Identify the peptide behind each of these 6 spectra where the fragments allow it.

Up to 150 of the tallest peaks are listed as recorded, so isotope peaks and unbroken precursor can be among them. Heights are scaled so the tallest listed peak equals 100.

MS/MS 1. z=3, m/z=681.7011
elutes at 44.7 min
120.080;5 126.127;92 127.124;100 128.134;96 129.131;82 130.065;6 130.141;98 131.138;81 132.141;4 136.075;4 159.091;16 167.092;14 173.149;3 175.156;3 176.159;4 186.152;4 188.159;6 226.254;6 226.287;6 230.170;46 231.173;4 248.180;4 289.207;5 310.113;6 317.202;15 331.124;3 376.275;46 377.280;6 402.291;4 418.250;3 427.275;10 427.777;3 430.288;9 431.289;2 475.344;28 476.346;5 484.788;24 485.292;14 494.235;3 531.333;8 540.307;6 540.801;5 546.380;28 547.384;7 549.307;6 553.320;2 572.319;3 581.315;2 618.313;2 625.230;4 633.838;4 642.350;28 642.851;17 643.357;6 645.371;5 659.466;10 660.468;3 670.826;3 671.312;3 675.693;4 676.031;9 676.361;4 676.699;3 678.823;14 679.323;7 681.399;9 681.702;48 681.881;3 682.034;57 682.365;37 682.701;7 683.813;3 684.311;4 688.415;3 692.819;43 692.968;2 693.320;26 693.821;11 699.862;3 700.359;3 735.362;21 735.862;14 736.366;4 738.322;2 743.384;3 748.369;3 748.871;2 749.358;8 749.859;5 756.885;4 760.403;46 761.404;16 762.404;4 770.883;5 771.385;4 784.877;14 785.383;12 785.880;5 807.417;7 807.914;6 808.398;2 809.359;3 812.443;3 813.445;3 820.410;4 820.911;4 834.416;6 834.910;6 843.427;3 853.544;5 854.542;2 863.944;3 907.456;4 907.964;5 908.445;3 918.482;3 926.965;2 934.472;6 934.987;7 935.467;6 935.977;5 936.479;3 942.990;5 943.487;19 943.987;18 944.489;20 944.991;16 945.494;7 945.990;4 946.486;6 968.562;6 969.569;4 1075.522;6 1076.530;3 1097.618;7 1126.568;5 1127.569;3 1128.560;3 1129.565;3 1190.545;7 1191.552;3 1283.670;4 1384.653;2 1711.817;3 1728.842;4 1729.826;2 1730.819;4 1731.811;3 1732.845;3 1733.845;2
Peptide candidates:
- (tmt)-SLTNDWEDH(cam)LAVK(tmt) (highly likely)
Share of listed intensity explained: 78%; Backbone bonds with an ion: 12 of 12
Fragment assignments: 376.275 is y1 +K(tmt) | 475.344 is y2 +V | 546.380 is y3 +A | 659.466 is y4 +L | 853.544 is y5 +H(cam) | 427.275 is y5^2+ | 968.562 is y6 +D | 484.788 is y6^2+ | 1097.618 is y7 +E | 549.307 is y7^2+ | 642.350 is y8^2+ +W | 699.862 is y9^2+ +D | 756.885 is y10^2+ +N | 807.417 is y11^2+ +T | 863.944 is y12^2+ +L | 317.202 is b1 +(tmt)-S | 430.288 is b2 +L | 531.333 is b3 +T | 645.371 is b4 +N | 760.403 is b5 +D | 1075.522 is b7 +WE | 1190.545 is b8 +D | 692.819 is b9^2+ +H(cam) | 749.358 is b10^2+ +L | 784.877 is b11^2+ +A | 834.416 is b12^2+ +V | 540.307 is y7-H2O^2+ | 540.801 is y7-NH3^2+ | 633.838 is y8-NH3^2+ | 748.369 is y10-NH3^2+ | 743.384 is b5-NH3 | 683.813 is b9-H2O^2+ | 684.311 is b9-NH3^2+ | 289.207 is a1 | 402.291 is a2 | 675.693 is precursor-H2O^3+ | 676.031 is precursor-NH3^3+ | 681.702 is precursor^3+ | 310.113 is int DH(cam) | 331.124 is int TND | 494.235 is int DH(cam)LA | 159.091 is imm. W | 230.170 is tag ion | 126.127 is reporter | 127.124 is reporter | 128.134 is reporter | 129.131 is reporter | 130.141 is reporter | 131.138 is reporter | 132.141 is reporter isotope | 231.173 is tag ion isotope | 377.280 is y1 isotope | 427.777 is y5^2+ isotope | 431.289 is b2 isotope | 476.346 is y2 isotope | 485.292 is y6^2+ isotope | 547.384 is y3 isotope | 642.851 is y8^2+ isotope | 643.357 is y8^2+ 2nd isotope | 660.468 is y4 isotope | 676.361 is precursor-NH3^3+ isotope | 676.699 is precursor-NH3^3+ 2nd isotope | 682.034 is precursor^3+ isotope | 682.365 is precursor^3+ 2nd isotope | 682.701 is precursor^3+ 3rd isotope | 693.320 is b9^2+ isotope | 693.821 is b9^2+ 2nd isotope | 700.359 is y9^2+ isotope | 748.871 is y10-NH3^2+ isotope | 749.859 is b10^2+ isotope | 761.404 is b5 isotope | 762.404 is b5 2nd isotope | 785.383 is b11^2+ isotope | 785.880 is b11^2+ 2nd isotope | 807.914 is y11^2+ isotope | 854.542 is y5 isotope | 969.569 is y6 isotope | 1076.530 is b7 isotope | 1191.552 is b8 isotope

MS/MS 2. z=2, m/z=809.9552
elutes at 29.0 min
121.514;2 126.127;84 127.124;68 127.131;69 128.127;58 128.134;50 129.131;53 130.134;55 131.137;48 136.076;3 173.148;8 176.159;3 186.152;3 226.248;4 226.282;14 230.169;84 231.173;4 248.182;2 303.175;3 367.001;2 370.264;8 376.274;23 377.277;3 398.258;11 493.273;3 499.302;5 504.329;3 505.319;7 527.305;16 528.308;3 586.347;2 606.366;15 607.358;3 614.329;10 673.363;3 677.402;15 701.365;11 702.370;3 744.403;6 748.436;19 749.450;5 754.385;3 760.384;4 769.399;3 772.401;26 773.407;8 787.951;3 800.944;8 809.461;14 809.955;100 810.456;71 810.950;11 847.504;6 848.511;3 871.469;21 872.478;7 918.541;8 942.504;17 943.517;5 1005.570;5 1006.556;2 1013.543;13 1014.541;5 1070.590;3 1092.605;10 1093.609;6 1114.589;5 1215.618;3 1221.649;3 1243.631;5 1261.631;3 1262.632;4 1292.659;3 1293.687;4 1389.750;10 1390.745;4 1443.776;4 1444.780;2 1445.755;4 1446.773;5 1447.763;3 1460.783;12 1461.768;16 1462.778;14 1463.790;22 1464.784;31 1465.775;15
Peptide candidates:
- (tmt)-PAESSAVAATEK(tmt) (almost certain)
Share of listed intensity explained: 80%; Backbone bonds with an ion: 10 of 11
Fragment assignments: 376.274 is y1 +K(tmt) | 505.319 is y2 +E | 606.366 is y3 +T | 677.402 is y4 +A | 748.436 is y5 +A | 847.504 is y6 +V | 918.541 is y7 +A | 1005.570 is y8 +S | 1092.605 is y9 +S | 1221.649 is y10 +E | 398.258 is b2 +(tmt)-PA | 527.305 is b3 +E | 614.329 is b4 +S | 701.365 is b5 +S | 772.401 is b6 +A | 871.469 is b7 +V | 942.504 is b8 +A | 1013.543 is b9 +A | 1114.589 is b10 +T | 1243.631 is b11 +E | 754.385 is b6-H2O | 370.264 is a2 | 499.302 is a3 | 744.403 is a6 | 800.944 is precursor-H2O^2+ | 809.955 is precursor^2+ | 230.169 is tag ion | 126.127 is reporter | 127.124 is reporter | 127.131 is reporter | 128.127 is reporter | 128.134 is reporter | 129.131 is reporter | 130.134 is reporter | 131.137 is reporter | 231.173 is tag ion isotope | 377.277 is y1 isotope | 528.308 is b3 isotope | 702.370 is b5 isotope | 773.407 is b6 isotope | 810.456 is precursor^2+ isotope | 848.511 is y6 isotope | 872.478 is b7 isotope | 1014.541 is b9 isotope | 1093.609 is y9 isotope

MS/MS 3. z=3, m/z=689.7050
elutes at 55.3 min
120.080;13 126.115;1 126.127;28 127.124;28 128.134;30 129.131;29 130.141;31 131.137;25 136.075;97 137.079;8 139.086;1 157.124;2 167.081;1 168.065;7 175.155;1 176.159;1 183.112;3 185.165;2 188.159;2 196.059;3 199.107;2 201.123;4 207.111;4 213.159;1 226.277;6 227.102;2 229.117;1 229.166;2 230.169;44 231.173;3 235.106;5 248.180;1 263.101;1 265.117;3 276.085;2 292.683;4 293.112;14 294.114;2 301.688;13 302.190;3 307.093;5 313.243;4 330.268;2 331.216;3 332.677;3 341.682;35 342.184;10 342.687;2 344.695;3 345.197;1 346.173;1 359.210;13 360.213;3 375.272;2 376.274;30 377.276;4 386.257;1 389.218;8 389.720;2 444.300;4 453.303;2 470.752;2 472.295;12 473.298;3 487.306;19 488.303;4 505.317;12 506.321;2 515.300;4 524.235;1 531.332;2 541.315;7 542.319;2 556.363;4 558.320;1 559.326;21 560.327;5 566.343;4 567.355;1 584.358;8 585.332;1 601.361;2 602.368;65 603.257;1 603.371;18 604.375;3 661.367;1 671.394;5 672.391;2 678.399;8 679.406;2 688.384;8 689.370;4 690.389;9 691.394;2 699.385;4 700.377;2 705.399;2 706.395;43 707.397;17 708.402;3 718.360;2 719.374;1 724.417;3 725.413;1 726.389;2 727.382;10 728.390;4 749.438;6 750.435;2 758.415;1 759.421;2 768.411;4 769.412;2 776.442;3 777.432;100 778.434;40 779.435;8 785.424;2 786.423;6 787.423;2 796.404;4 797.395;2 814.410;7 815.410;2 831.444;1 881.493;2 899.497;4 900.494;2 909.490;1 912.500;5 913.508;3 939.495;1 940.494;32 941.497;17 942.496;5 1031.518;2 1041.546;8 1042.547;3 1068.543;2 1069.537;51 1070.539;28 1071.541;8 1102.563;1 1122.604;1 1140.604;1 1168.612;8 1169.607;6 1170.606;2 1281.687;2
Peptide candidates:
- (tmt)-EISFAYEVLSN(-nh3)PEK(tmt) (more likely than not)
Fragment assignments: 376.274 is y1 +K(tmt) | 505.317 is y2 +E | 602.368 is y3 +P | 301.688 is y3^2+ | 699.385 is y4 +N(-nh3) | 786.423 is y5 +S | 899.497 is y6 +L | 359.210 is b1 +(tmt)-E | 472.295 is b2 +I | 559.326 is b3 +S | 706.395 is b4 +F | 777.432 is b5 +A | 940.494 is b6 +Y | 1069.537 is b7 +E | 1168.612 is b8 +V | 1281.687 is b9 +L | 487.306 is y2-H2O | 584.358 is y3-H2O | 292.683 is y3-H2O^2+ | 341.682 is y4-NH3^2+ | 768.411 is y5-H2O | 881.493 is y6-H2O | 541.315 is b3-H2O | 759.421 is b5-H2O | 331.216 is a1 | 444.300 is a2 | 531.332 is a3 | 678.399 is a4 | 749.438 is a5 | 912.500 is a6 | 1041.546 is a7 | 1140.604 is a8 | 183.112 is int IS-H2O | 185.165 is int VL-CO | 199.107 is int PE-CO | 201.123 is int IS | 207.111 is int SF-CO | 213.159 is int VL | 227.102 is int PE | 229.117 is int EV | 235.106 is int SF | 265.117 is int YE-CO | 293.112 is int YE | 120.080 is imm. F | 136.075 is imm. Y | 230.169 is tag ion | 126.115 is reporter | 126.127 is reporter | 127.124 is reporter | 128.134 is reporter | 129.131 is reporter | 130.141 is reporter | 131.137 is reporter | 137.079 is imm. Y isotope | 231.173 is tag ion isotope | 294.114 is int YE isotope | 302.190 is y3^2+ isotope | 342.184 is y4-NH3^2+ isotope | 342.687 is y4-NH3^2+ 2nd isotope | 360.213 is b1 isotope | 377.276 is y1 isotope | 473.298 is b2 isotope | 506.321 is y2 isotope | 542.319 is b3-H2O isotope | 560.327 is b3 isotope | 603.371 is y3 isotope | 604.375 is y3 2nd isotope | 679.406 is a4 isotope | 707.397 is b4 isotope | 708.402 is b4 2nd isotope | 750.435 is a5 isotope | 769.412 is y5-H2O isotope | 778.434 is b5 isotope | 779.435 is b5 2nd isotope | 787.423 is y5 isotope | 900.494 is y6 isotope | 913.508 is a6 isotope | 941.497 is b6 isotope | 942.496 is b6 2nd isotope | 1042.547 is a7 isotope | 1070.539 is b7 isotope | 1071.541 is b7 2nd isotope | 1169.607 is b8 isotope | 1170.606 is b8 2nd isotope

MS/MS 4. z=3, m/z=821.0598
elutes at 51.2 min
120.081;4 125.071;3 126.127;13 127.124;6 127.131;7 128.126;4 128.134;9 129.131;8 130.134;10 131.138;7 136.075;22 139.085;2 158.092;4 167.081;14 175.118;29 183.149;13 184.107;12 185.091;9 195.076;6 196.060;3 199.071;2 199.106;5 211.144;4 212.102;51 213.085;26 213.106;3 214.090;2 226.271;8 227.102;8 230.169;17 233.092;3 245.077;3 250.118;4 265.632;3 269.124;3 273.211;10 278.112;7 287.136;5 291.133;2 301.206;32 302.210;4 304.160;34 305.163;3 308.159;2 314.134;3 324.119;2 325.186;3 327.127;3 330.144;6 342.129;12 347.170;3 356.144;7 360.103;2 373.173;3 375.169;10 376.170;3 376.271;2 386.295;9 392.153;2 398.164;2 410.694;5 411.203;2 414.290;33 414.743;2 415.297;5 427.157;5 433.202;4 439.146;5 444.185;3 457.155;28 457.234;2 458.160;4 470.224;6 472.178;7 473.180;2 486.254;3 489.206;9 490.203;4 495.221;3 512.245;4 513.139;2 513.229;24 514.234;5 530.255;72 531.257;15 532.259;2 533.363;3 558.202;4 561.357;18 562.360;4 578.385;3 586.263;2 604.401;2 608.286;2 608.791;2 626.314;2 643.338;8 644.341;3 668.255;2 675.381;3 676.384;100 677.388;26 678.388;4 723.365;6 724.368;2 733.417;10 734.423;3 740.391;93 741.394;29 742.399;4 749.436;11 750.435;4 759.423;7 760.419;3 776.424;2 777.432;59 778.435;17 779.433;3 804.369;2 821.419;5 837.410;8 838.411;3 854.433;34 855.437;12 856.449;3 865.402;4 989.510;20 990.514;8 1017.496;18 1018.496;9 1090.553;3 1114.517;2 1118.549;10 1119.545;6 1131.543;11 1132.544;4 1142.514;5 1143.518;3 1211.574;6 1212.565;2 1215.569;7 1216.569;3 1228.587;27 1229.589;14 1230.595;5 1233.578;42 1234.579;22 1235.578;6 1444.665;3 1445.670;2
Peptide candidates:
- (tmt)-AIFDTPDEDPNYNPLPEER (almost certain)
Share of listed intensity explained: 87%; Backbone bonds with an ion: 17 of 18
Fragment assignments: 175.118 is y1 +R | 304.160 is y2 +E | 433.202 is y3 +E | 530.255 is y4 +P | 265.632 is y4^2+ | 643.338 is y5 +L | 740.391 is y6 +P | 854.433 is y7 +N | 1017.496 is y8 +Y | 1131.543 is y9 +N | 1228.587 is y10 +P | 301.206 is b1 +(tmt)-A | 414.290 is b2 +I | 561.357 is b3 +F | 676.384 is b4 +D | 777.432 is b5 +T | 989.510 is b7 +PD | 1118.549 is b8 +E | 1233.578 is b9 +D | 1444.665 is b11 +PN | 158.092 is y1-NH3 | 287.136 is y2-NH3 | 512.245 is y4-H2O | 513.229 is y4-NH3 | 626.314 is y5-NH3 | 723.365 is y6-NH3 | 837.410 is y7-NH3 | 1114.517 is y9-NH3 | 1211.574 is y10-NH3 | 759.423 is b5-H2O | 1215.569 is b9-H2O | 273.211 is a1 | 386.295 is a2 | 533.363 is a3 | 749.436 is a5 | 1090.553 is a8 | 183.149 is int PL-CO | 184.107 is int PN-CO | 185.091 is int PD-CO | 199.106 is int TP | 211.144 is int PL | 212.102 is int PN | 213.085 is int PD | 227.102 is int PE | 245.077 is int DE | 250.118 is int NY-CO | 278.112 is int NY | 314.134 is int DTP | 324.119 is int PDE-H2O | 325.186 is int NPL | 327.127 is int DPN | 342.129 is int PDE | 356.144 is int PEE | 360.103 is int DED | 392.153 is int NYN | 457.155 is int PDED | 489.206 is int PNYN | 586.263 is int PNYNP | 120.081 is imm. F | 136.075 is imm. Y | 230.169 is tag ion | 126.127 is reporter | 127.124 is reporter | 127.131 is reporter | 128.126 is reporter | 128.134 is reporter | 129.131 is reporter | 130.134 is reporter | 131.138 is reporter | 213.106 is int PN isotope | 214.090 is int PD isotope | 302.210 is b1 isotope | 305.163 is y2 isotope | 415.297 is b2 isotope | 458.160 is int PDED isotope | 514.234 is y4-NH3 isotope | 531.257 is y4 isotope | 532.259 is y4 2nd isotope | 562.360 is b3 isotope | 644.341 is y5 isotope | 677.388 is b4 isotope | 678.388 is b4 2nd isotope | 724.368 is y6-NH3 isotope | 741.394 is y6 isotope | 742.399 is y6 2nd isotope | 750.435 is a5 isotope | 778.435 is b5 isotope | 779.433 is b5 2nd isotope | 838.411 is y7-NH3 isotope | 855.437 is y7 isotope | 990.514 is b7 isotope | 1018.496 is y8 isotope | 1119.545 is b8 isotope | 1132.544 is y9 isotope | 1216.569 is b9-H2O isotope | 1229.589 is y10 isotope | 1230.595 is y10 2nd isotope | 1234.579 is b9 isotope | 1235.578 is b9 2nd isotope | 1445.670 is b11 isotope

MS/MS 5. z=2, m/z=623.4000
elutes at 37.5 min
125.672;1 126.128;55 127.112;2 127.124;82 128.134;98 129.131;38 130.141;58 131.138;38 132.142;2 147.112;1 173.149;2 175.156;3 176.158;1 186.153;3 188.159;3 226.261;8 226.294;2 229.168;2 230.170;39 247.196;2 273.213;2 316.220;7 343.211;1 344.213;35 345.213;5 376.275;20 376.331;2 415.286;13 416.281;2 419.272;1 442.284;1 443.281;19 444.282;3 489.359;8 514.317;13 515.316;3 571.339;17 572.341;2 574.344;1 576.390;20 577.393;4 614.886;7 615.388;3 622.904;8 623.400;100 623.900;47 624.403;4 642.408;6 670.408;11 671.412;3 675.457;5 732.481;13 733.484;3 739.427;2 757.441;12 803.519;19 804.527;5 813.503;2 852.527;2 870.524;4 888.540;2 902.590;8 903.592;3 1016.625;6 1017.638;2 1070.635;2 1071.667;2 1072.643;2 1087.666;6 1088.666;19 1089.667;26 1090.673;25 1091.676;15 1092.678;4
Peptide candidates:
- (tmt)-NVAGVSLK(tmt) (almost certain)
Share of listed intensity explained: 84%; Backbone bonds with an ion: 7 of 7; Peptide ends: one end was not made by the enzyme
Fragment assignments: 376.275 is y1 +K(tmt) | 489.359 is y2 +L | 576.390 is y3 +S | 675.457 is y4 +V | 732.481 is y5 +G | 803.519 is y6 +A | 902.590 is y7 +V | 344.213 is b1 +(tmt)-N | 443.281 is b2 +V | 514.317 is b3 +A | 571.339 is b4 +G | 670.408 is b5 +V | 757.441 is b6 +S | 870.524 is b7 +L | 739.427 is b6-H2O | 316.220 is a1 | 415.286 is a2 | 642.408 is a5 | 614.886 is precursor-NH3^2+ | 623.400 is precursor^2+ | 230.170 is tag ion | 126.128 is reporter | 127.124 is reporter | 128.134 is reporter | 129.131 is reporter | 130.141 is reporter | 131.138 is reporter | 132.142 is reporter isotope | 345.213 is b1 isotope | 444.282 is b2 isotope | 515.316 is b3 isotope | 572.341 is b4 isotope | 577.393 is y3 isotope | 615.388 is precursor-NH3^2+ isotope | 623.900 is precursor^2+ isotope | 624.403 is precursor^2+ 2nd isotope | 671.412 is b5 isotope | 733.484 is y5 isotope | 804.527 is y6 isotope | 903.592 is y7 isotope

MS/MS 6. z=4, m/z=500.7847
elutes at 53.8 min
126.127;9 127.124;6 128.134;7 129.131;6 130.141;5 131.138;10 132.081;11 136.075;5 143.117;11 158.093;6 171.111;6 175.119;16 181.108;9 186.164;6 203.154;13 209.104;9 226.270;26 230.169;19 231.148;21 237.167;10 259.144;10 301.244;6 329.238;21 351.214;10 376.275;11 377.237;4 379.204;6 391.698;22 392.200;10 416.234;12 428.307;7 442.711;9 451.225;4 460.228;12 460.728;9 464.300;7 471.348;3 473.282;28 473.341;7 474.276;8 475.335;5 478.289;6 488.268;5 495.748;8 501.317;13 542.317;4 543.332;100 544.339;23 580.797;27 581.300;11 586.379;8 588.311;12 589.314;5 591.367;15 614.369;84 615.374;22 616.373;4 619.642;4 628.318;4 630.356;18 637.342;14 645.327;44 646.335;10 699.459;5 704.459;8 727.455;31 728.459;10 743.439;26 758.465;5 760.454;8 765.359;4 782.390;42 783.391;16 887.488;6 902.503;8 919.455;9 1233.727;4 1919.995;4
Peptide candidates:
- (tmt)-VVDAILGLAHHGN(deam)GQLR (almost certain)
Share of listed intensity explained: 69%; Backbone bonds with an ion: 13 of 16
Fragment assignments: 175.119 is y1 +R | 473.282 is y4 +GQL | 588.311 is y5 +N(deam) | 645.327 is y6 +G | 782.390 is y7 +H | 391.698 is y7^2+ | 919.455 is y8 +H | 460.228 is y8^2+ | 495.748 is y9^2+ +A | 580.797 is y11^2+ +GL | 637.342 is y12^2+ +L | 329.238 is b1 +(tmt)-V | 428.307 is b2 +V | 543.332 is b3 +D | 614.369 is b4 +A | 727.455 is b5 +I | 158.093 is y1-NH3 | 765.359 is y7-NH3 | 301.244 is a1 | 586.379 is a4 | 699.459 is a5 | 143.117 is int LG-CO | 171.111 is int LG | 181.108 is int AH-CO | 209.104 is int AH | 230.169 is tag ion | 126.127 is reporter | 127.124 is reporter | 128.134 is reporter | 129.131 is reporter | 130.141 is reporter | 131.138 is reporter | 392.200 is y7^2+ isotope | 460.728 is y8^2+ isotope | 544.339 is b3 isotope | 581.300 is y11^2+ isotope | 589.314 is y5 isotope | 615.374 is b4 isotope | 616.373 is b4 2nd isotope | 646.335 is y6 isotope | 728.459 is b5 isotope | 783.391 is y7 isotope

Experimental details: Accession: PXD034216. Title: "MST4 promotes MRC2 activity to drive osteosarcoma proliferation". The biological source of the sample is Homo sapiens. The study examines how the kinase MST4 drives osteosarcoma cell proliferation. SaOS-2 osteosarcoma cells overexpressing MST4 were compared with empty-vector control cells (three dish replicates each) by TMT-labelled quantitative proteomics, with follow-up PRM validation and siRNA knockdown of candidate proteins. Sample details: strain: SaOS-2; material: osteosarcoma cells; tmt mix: MST4 overexpression and empty vector control, three replicates each. For digestion, trypsin was used. Instrument: Orbitrap Fusion (fragmentation by HCD).